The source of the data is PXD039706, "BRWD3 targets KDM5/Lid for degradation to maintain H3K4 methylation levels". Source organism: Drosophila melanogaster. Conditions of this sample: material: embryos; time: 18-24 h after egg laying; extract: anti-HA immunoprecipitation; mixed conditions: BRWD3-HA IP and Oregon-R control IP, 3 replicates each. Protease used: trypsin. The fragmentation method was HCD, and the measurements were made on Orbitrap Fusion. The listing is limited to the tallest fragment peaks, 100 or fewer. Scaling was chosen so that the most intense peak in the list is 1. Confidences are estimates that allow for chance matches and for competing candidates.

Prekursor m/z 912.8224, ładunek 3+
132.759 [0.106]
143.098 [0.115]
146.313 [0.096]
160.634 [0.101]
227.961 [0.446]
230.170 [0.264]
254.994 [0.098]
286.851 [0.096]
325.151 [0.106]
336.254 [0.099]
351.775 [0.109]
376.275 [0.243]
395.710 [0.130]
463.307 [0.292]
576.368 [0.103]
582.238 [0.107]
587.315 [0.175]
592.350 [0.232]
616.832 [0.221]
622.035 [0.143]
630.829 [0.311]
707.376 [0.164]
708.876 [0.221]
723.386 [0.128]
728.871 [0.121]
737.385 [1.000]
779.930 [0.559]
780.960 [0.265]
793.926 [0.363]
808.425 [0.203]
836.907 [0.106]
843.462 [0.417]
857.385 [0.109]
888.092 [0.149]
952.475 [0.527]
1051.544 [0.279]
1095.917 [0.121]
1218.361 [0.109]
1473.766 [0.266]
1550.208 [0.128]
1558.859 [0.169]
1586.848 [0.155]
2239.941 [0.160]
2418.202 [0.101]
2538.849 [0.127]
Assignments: y1+ (376.275) | y2+ (463.307) | y3+ (592.350) | y4+ (707.376) | y5+ (808.425) | y7+ (952.475) | y8+ (1051.544) | b8++ (587.315) | b9++ (630.829) | b11++ (708.876) | b12+ (1473.766) | b12++ (737.385) | b13+ (1586.848) | b13++ (793.926) | b14++ (843.462) | y5-H2O++ (395.710) | b12-NH3++ (728.871) | a13+ (1558.859) | whole tag (230.170)
ID: (+229.16)-NYRPAEVNSVGGLVVGSTDESK(+229.16) (prob. 99%)
Mods: a TMT 6/10/11-plex tag on the N-terminus and a TMT 6/10/11-plex tag on K22
Elemental formula: C112[13C]8H196N30[15N]2O40
Mass error: -1.5 ppm
Bond coverage: 12 of 21
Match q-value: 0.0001
Taxon: Drosophila melanogaster
Neutral mass: 2735.445 Da